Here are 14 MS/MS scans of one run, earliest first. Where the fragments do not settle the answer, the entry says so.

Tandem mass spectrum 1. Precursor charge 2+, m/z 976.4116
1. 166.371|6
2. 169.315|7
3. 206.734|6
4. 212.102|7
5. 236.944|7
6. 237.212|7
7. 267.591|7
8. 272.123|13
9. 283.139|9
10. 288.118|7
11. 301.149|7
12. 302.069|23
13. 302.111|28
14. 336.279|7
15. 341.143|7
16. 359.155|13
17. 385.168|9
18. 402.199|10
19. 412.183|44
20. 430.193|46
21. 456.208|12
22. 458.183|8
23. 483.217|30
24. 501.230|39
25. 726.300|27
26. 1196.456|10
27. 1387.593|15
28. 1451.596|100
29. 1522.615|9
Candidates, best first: {"ASAEAAPASGDSDVN(+0.98)M(+15.99)QDAK": "40%", "ASAEAAPASGDSDVNM(+15.99)Q(+0.98)DAK": "10%"}
These differ only in where the modification sits.
What each peak is, taking the likeliest candidate: b3-H2O (212.10); int AEA (272.12); int SAE (288.12); b4-H2O (341.14); b4 (359.16); a5 (402.20); b5-H2O (412.18); b5 (430.19); b6-H2O (483.22); b6 (501.23); y14++ (726.30); y11 (1196.46); y14-CH4SO (1387.59); y14 (1451.60); y15 (1522.62)

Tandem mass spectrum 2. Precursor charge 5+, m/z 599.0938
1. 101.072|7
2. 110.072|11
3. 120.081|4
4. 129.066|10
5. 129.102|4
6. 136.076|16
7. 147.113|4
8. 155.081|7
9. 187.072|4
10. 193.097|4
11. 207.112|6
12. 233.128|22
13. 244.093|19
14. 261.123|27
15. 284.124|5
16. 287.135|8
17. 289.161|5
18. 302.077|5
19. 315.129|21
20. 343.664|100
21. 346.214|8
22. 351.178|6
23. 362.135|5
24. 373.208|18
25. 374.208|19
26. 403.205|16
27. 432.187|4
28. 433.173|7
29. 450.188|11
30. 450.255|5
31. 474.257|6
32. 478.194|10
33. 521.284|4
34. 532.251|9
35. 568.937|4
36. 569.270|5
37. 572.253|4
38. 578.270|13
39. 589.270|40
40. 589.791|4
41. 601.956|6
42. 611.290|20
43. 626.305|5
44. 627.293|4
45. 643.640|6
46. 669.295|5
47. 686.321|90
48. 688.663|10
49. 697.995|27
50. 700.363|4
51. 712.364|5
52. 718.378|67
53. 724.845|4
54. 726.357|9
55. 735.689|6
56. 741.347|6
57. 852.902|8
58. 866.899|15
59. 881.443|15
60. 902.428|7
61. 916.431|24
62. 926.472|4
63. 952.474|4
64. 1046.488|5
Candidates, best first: {"AAAHVAIYEHNVGDM(+15.99)HVPYIVPGENGGR via the M+2 peak": "98%"}
Explained intensity: 66%
What each peak is: H immonium (110.07); Y immonium (136.08); int PG (155.08); int GE (187.07); int PY-CO (233.13); int EN (244.09); int PY (261.12); int PGE (284.12); y3 (289.16); y7++ (343.66); b4 (351.18); int PYI (374.21); y4 (403.21); b6 (521.28); y5 (532.25); b16+++ (578.27); y6 (589.27); b17+++ (611.29); b18+++ (643.64); y7-NH3 (669.30); y7 (686.32); y19+++ (688.66); b19+++ (698.00); b14++ (724.85); b20+++ (735.69); b16++ (866.90); y9-NH3 (881.44); b17++ (916.43); b9 (926.47); b19++ (1046.49)

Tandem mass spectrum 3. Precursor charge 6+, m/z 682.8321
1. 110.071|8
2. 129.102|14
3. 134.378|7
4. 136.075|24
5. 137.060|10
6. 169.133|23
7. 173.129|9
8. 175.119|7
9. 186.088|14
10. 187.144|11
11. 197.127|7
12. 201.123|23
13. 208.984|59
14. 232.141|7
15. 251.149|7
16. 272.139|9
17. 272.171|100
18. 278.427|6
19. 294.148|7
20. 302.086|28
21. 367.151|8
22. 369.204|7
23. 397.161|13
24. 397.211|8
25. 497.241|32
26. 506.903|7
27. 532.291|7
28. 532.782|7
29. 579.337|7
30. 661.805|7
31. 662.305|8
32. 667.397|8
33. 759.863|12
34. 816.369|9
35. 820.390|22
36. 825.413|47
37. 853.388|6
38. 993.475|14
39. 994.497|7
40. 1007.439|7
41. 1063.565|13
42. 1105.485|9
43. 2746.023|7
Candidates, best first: {"TLSKYEEM(+15.99)NKPSAPLTSHEPAMIPVAEEPDDSPIHGR via the M+2 peak": "30%", "TLSKYEEMNKPSAPLTSHEPAM(+15.99)IPVAEEPDDSPIHGR via the M+2 peak": "25%"}
These differ only in where the modification sits.
What each peak is, taking the likeliest candidate: H immonium (110.07); Y immonium (136.08); y1 (175.12); a2 (187.14); b2-H2O (197.13); y2 (232.14); int PVAE (397.21); y9++ (497.24); y5 (579.34); y12++ (661.81); y12++ isotope (662.31); y14++ (759.86); b22+++ (820.39); y9 (993.48); y10-NH3 (1105.49)

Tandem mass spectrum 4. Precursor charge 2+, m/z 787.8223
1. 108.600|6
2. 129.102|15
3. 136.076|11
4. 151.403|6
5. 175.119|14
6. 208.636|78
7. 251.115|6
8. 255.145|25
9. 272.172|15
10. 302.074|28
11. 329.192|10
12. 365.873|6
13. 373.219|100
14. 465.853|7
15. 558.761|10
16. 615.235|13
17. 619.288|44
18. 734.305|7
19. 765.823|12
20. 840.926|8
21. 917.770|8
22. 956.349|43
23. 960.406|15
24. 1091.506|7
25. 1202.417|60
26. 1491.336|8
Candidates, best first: {"C(+39.99)WERPEDMDTPR": "70%"}
What each peak is: y1 (175.12); y2-NH3 (255.15); y2 (272.17); y3 (373.22); y9++ (558.76); b4 (615.24); y5 (619.29); y6 (734.31); b7 (956.35); y8 (960.41); b9 (1202.42)

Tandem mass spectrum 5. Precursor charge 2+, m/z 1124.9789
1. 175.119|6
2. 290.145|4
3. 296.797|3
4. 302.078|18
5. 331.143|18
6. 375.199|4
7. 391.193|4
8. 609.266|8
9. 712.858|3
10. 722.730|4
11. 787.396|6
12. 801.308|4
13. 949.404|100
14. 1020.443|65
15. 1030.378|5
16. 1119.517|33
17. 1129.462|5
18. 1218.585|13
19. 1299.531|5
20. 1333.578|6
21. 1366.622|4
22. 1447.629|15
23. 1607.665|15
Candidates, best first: {"LGC(+57.02)YFC(+57.02)NDVVAPQDSMTDR via the M+1 peak": "99%"}
Explained intensity: 86%
What each peak is: y1 (175.12); y2 (290.15); b3 (331.14); y3 (391.19); y5 (609.27); b6 (801.31); y8 (949.40); y9 (1020.44); b8 (1030.38); y10 (1119.52); b9 (1129.46); y11 (1218.59); b11 (1299.53); y13 (1447.63); y14 (1607.67)

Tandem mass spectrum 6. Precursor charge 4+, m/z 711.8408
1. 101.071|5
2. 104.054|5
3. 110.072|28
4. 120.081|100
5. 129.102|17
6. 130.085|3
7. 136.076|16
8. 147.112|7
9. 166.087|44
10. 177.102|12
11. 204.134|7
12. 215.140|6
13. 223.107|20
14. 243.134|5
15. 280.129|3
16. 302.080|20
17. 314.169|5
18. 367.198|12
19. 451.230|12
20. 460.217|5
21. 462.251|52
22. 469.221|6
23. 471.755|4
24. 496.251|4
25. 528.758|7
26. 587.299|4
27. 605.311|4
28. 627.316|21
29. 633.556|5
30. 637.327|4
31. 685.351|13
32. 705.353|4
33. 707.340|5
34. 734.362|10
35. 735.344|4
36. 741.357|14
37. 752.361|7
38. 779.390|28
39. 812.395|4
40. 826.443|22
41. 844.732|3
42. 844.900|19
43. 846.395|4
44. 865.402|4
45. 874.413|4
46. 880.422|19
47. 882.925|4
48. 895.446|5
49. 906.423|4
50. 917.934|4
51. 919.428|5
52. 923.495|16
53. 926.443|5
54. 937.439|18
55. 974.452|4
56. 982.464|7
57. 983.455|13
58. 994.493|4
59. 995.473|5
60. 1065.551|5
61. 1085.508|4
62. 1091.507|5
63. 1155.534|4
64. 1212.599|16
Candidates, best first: {"EAIHATEQGFAMGMHGALHINPYYGK via the M+1 peak": "99%"}
Explained intensity: 55%
What each peak is: Q immonium (101.07); M immonium (104.05); H immonium (110.07); F immonium (120.08); y1-H2O (129.10); y1-NH3 (130.09); Y immonium (136.08); y1 (147.11); y2 (204.13); b3 (314.17); y3 (367.20); b4 (451.23); b9-H2O++ (460.22); b9++ (469.22); y8++ (496.25); b6-H2O (605.31); y5 (627.32); y12++ (685.35); prec-NH3++++ (707.34); y6 (741.36); b7 (752.36); y14++ (779.39); y15++ (844.90); b8 (880.42); b18-H2O++ (917.93); b9-H2O (919.43); b9 (937.44); y18++ (982.46); b19++ (995.47); b11 (1155.53)

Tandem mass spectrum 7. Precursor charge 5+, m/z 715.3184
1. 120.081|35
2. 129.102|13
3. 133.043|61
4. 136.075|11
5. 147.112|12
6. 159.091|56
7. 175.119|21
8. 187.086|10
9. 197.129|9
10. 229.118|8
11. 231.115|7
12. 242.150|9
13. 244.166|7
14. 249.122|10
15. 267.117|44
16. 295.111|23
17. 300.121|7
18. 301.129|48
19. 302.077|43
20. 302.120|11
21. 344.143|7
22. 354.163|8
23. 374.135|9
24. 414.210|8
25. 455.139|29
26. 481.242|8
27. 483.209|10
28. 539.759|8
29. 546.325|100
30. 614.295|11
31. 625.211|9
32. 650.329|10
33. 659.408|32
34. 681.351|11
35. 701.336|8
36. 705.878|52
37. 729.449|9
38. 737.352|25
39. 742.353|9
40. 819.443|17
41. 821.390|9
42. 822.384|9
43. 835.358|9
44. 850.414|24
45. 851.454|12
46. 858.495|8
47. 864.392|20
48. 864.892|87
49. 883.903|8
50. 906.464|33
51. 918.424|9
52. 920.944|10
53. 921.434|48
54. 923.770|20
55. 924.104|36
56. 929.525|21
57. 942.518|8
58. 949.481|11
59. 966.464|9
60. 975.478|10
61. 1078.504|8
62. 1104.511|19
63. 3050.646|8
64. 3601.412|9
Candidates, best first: {"M(+15.99)FC(+57.02)STC(+57.02)PSEEEDKQESHFHIAVSC(+57.02)IAQSLK via the M+1 peak": "90%"}
Explained intensity: 37%; From protein: ATP-dependent DNA helicase 2 subunit KU70 (KU70, Q9FQ08); Location: 41-70
What each peak is: F immonium (120.08); y1-H2O (129.10); C(cam) immonium (133.04); y1 (147.11); a2 (267.12); b2 (295.11); b3 (455.14); y5 (546.33); b5-H2O (625.21); y6 (659.41); y7 (819.44); y8 (906.46); y24+++ (923.77); y24+++ isotope (924.10)

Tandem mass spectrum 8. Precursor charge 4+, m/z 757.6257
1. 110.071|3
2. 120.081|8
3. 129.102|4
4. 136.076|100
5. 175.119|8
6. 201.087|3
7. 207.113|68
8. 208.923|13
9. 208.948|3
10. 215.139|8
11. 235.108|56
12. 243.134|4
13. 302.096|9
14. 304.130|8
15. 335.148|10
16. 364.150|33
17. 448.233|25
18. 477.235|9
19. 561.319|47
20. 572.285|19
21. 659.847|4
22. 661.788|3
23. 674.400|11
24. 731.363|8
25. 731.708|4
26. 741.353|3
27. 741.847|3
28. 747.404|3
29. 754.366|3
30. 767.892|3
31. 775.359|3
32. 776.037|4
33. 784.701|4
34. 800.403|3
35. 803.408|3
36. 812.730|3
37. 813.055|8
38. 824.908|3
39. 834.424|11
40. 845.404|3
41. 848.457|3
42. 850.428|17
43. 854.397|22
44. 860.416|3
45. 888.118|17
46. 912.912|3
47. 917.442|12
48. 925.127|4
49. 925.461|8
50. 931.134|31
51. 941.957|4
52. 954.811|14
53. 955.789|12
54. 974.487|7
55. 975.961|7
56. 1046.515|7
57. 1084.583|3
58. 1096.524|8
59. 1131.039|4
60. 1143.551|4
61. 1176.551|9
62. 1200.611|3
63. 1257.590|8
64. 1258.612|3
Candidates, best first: {"YAEILEDLKKDPESHGGPPDC(+57.02)ILLC(+57.02)R via the M+2 peak": "99%"}
Explained intensity: 79%
What each peak is: H immonium (110.07); Y immonium (136.08); y1 (175.12); int AE (201.09); a2 (207.11); int EI-CO (215.14); b2 (235.11); int EI (243.13); y2 (335.15); b3 (364.15); y3 (448.23); b4 (477.24); y4 (561.32); y9++ (572.29); b11++ (659.85); y5 (674.40); b20+++ (731.36); y13++ (741.35); b21+++ (784.70); y21+++ (812.73); y6 (834.42); y15-H2O++ (845.40); y22+++ (850.43); y15++ (854.40); y23+++ (888.12); y24+++ (931.13); b17++ (941.96); y25+++ (954.81); y17++ (975.96); y8 (1046.52); b20++ (1096.52); y9 (1143.55); b21++ (1176.55); y11 (1257.59)

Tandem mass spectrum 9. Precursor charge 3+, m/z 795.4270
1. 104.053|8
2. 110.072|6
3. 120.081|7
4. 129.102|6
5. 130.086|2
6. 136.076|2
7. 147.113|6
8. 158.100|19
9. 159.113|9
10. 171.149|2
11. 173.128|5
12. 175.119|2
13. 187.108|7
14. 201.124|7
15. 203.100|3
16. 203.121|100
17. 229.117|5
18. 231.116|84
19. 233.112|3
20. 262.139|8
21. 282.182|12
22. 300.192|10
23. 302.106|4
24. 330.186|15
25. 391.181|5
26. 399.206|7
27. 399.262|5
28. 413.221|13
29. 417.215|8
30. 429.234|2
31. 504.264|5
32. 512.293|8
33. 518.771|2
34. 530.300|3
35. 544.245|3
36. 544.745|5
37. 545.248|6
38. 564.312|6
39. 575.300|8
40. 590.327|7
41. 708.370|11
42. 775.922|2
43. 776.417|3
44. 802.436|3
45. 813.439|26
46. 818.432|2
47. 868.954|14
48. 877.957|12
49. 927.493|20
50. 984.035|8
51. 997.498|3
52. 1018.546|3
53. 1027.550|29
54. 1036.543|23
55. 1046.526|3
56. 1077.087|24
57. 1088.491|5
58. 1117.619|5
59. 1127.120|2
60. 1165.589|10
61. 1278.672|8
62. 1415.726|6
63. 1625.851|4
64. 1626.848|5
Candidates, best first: {"MVVSLVEPIHLEPHNLALEDK via the M+1 peak": "99%"}
Explained intensity: 86%
What each peak is: M immonium (104.05); H immonium (110.07); y1-H2O (129.10); y1-NH3 (130.09); y1 (147.11); int VS-CO (159.11); int SL-CO (173.13); int VS (187.11); int SL (201.12); a2 (203.12); int VE (229.12); b2 (231.12); y2 (262.14); int VSL-H2O (282.18); int VSL (300.19); b3 (330.19); y3 (391.18); b4-H2O (399.21); int VVSL (399.26); b4 (417.22); int SLVE (429.23); y4 (504.26); b5-H2O (512.29); y9++ (518.77); b5 (530.30); y5 (575.30); int PIHLE (590.33); y12++ (708.37); y7 (802.44); y14++ (813.44); y15-H2O++ (868.95); y15++ (877.96); y16++ (927.49); y17++ (984.04); y9-H2O (1018.55); y18++ (1027.55); y9 (1036.54); y19++ (1077.09); y20-H2O++ (1117.62); y10 (1165.59); y11 (1278.67); y12 (1415.73); y14 (1625.85); y14 isotope (1626.85)

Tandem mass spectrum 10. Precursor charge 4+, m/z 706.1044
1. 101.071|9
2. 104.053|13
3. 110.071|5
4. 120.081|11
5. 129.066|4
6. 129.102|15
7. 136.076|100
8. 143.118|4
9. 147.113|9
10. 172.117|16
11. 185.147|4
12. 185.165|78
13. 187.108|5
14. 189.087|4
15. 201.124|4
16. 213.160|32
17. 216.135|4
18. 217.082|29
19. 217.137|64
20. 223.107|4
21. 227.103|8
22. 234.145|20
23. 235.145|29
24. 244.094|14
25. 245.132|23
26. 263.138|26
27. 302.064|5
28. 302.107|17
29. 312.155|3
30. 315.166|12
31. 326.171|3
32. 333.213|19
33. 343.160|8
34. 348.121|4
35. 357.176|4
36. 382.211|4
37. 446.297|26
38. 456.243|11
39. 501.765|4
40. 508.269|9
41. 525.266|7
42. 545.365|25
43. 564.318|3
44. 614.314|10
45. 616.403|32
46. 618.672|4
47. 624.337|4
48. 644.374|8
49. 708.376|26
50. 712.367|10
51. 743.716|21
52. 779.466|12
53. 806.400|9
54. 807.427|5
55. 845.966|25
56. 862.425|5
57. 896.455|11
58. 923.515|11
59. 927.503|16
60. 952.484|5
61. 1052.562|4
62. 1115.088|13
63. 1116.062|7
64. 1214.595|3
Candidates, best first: {"MLSEMPEVTELHPVPDAHVPLM(+15.99)GFK via the M+1 peak": "75%"}
What each peak is: M immonium (104.05); H immonium (110.07); F immonium (120.08); y1-H2O (129.10); y1 (147.11); a2 (217.14); b2 (245.13); int VPD (312.16); int PEV (326.17); int SEM (348.12); y9++ (508.27); y11++ (614.31); y6-CH4SO (644.37); y6 (708.38); y13++ (712.37); y20+++ (743.72); y17++ (952.48); y20++ (1115.09)

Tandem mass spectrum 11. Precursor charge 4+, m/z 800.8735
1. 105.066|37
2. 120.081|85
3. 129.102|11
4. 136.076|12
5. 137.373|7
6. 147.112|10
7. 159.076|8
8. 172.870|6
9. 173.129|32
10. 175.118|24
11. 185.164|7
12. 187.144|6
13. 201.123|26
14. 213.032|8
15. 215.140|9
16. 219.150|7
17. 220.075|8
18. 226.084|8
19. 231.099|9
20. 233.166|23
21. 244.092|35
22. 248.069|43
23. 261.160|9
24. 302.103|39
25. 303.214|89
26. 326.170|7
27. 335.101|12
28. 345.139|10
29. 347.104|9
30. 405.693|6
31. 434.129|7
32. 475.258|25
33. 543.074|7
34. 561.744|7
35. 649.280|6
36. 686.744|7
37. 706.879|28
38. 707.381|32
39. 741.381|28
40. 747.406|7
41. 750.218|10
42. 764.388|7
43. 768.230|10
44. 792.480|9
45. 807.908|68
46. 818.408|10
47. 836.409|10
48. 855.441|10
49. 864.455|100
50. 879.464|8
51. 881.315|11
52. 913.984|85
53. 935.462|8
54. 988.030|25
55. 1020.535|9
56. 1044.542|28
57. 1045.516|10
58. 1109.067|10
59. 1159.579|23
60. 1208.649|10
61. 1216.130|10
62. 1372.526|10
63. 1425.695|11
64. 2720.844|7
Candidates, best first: {"SC(+57.02)SSC(+57.02)GEITENFVLSDLRLPDVEDGDKR via the M+2 peak": "50%", "SC(+57.02)SSC(+57.02)GELTENFVLSDLRLPDVEDGDKR via the M+2 peak": "50%"}
The sequence fits with Ile and with Leu.
What each peak is, taking the likeliest candidate: F immonium (120.08); int LS-CO (173.13); y1 (175.12); int IT-CO (187.14); int LS (201.12); int IT (215.14); a2 (220.08); int EN-H2O (226.08); int TE (231.10); int EN (244.09); b2 (248.07); y2 (303.21); int LPD (326.17); b3 (335.10); int TEN (345.14); int C(+57.02)GE (347.10); y4 (475.26); y12++ (706.88); y12++ isotope (707.38); b7-H2O (750.22); y13++ (764.39); b7 (768.23); y14++ (807.91); y7 (818.41); y15-H2O++ (855.44); y15++ (864.46); b8 (881.32); y16++ (913.98); y18++ (1044.54); y19++ (1109.07); y20++ (1159.58); y21++ (1216.13); b12 (1372.53)

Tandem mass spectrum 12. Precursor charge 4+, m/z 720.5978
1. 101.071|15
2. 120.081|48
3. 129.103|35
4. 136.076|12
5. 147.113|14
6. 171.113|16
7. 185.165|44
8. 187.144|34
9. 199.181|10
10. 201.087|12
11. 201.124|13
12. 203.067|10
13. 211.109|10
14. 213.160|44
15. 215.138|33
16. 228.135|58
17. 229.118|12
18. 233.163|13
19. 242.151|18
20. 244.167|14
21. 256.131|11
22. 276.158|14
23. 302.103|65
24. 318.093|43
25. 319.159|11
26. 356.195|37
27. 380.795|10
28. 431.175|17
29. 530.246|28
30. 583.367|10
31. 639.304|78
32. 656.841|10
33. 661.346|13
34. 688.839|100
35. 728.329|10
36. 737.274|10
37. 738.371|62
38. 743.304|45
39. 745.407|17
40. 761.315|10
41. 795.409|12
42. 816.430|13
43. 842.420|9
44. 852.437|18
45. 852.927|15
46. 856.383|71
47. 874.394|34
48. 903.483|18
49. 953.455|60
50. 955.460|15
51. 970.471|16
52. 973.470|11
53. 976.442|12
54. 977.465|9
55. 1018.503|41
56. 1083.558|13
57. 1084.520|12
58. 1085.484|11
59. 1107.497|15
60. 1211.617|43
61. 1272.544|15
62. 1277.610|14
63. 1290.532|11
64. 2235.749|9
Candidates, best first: {"EAMDKGELVSDDLVVGIMDEAM(+15.99)NRPK via the M+1 peak": "98%"}
Explained intensity: 46%
What each peak is: y1-H2O (129.10); y1 (147.11); b2 (201.09); y2 (244.17); int SDD (318.09); int SDDL (431.18); y11++ (639.30); y12-CH4SO++ (656.84); y5 (661.35); y12++ (688.84); y13++ (738.37); b7-H2O (743.30); b7 (761.32); y15++ (852.44); b8-H2O (856.38); b8 (874.39); y17++ (953.46); b9-H2O (955.46); b9 (973.47); y8 (976.44); y9 (1107.50); b12-H2O (1272.54); y11 (1277.61)

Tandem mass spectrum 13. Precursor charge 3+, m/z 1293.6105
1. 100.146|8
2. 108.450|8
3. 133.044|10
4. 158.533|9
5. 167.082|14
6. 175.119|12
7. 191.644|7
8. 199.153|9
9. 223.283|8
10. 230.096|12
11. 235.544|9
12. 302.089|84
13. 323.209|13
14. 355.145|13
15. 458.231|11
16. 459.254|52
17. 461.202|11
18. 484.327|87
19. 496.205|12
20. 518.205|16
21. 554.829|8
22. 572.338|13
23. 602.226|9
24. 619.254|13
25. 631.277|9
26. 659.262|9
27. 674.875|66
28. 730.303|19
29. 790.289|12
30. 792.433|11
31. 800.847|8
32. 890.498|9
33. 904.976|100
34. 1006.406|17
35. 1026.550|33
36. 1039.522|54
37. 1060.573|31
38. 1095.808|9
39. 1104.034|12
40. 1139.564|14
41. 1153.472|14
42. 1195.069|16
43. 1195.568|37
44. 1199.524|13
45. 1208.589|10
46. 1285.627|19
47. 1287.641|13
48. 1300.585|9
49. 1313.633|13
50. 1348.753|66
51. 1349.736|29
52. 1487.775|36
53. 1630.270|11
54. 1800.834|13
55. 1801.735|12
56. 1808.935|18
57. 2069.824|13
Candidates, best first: {"C(+57.02)PPYTGMAQFVSNFAEPGDPEYAPPKPEVELPSQK via the M+1 peak": "90%"}
Explained intensity: 49%
What each peak is: a1 (133.04); a2 (230.10); int PPK (323.21); b3 (355.15); y4 (459.25); int PEYA (461.20); int PGDPE (496.21); b4 (518.21); y5 (572.34); b5 (619.25); int PGDPEY (659.26); y12++ (674.88); y16++ (904.98); b9 (1006.41); y9 (1026.55); y19++ (1039.52); y20++ (1104.03); y21++ (1139.56); b10 (1153.47); y24++ (1313.63); y12 (1348.75); y30++ (1630.27); y16 (1808.94)

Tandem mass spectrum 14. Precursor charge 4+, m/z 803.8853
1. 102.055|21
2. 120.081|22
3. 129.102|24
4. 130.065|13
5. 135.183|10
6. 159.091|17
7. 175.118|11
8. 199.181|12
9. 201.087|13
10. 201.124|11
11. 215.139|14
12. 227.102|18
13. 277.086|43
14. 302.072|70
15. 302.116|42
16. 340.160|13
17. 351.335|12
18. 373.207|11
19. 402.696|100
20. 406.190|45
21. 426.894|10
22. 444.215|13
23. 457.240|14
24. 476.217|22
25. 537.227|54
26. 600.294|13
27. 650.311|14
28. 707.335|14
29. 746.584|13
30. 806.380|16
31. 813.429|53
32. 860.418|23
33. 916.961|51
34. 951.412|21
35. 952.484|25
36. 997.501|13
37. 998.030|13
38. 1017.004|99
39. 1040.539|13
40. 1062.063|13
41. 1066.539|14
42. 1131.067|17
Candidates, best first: {"VKDMSQADFGRLELELAEVEM(+15.99)PGLMAC(+57.02)R via the M+1 peak": "90%"}
Explained intensity: 63%
What each peak is: E immonium (102.06); F immonium (120.08); y1 (175.12); int AE (201.09); int EM(+15.99) (277.09); int M(+15.99)PG (302.12); y7++ (402.70); y3 (406.19); y8-CH4SO++ (444.22); y8++ (476.22); y4 (537.23); y5 (650.31); y6 (707.34); b15++ (860.42); b16++ (916.96); y8 (951.41); b17++ (952.48); b18++ (1017.00); b19++ (1066.54); b20++ (1131.07)

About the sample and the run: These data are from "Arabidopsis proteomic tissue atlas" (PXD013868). The sample comes from Arabidopsis thaliana. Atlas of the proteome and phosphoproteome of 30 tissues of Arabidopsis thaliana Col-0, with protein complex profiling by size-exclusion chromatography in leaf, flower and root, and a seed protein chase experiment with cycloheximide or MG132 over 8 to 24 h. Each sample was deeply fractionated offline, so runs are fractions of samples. Conditions of this sample: strain: Columbia-0; genotype: wild type. Digestion of the proteins employed trypsin. Mass spectrometer Q Exactive HF, fragmentation HCD.